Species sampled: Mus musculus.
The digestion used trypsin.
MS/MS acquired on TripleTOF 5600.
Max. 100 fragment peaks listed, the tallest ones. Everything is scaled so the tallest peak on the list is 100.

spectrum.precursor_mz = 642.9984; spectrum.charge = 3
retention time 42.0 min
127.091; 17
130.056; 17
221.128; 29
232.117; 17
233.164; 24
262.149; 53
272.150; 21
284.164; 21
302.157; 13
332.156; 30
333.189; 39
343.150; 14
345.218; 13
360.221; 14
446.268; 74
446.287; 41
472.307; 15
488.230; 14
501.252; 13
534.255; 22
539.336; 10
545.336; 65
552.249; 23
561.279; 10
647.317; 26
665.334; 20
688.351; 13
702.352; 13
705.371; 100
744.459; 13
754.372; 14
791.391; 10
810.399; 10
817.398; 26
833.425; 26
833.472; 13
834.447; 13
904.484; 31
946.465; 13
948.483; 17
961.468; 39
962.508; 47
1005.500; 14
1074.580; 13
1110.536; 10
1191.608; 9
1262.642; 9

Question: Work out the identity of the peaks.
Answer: y2 (262.15), y3 (333.19), y4 (446.27), internal QC[+57.0215]VI (501.25), y5 (545.34), b5 (552.25), b6-18 (647.32), b6 (665.33), y6-17 (688.35), y6 (705.37), y7 (833.43), y8 (904.48), b9-18 (948.48), b10-18 (1005.50), y10 (1074.58), y12 (1262.64)

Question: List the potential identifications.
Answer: AMTTFLSTLGAQC[+57.0215]VIASR
How sure: very high, 99%

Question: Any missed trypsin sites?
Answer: The peptide contains none.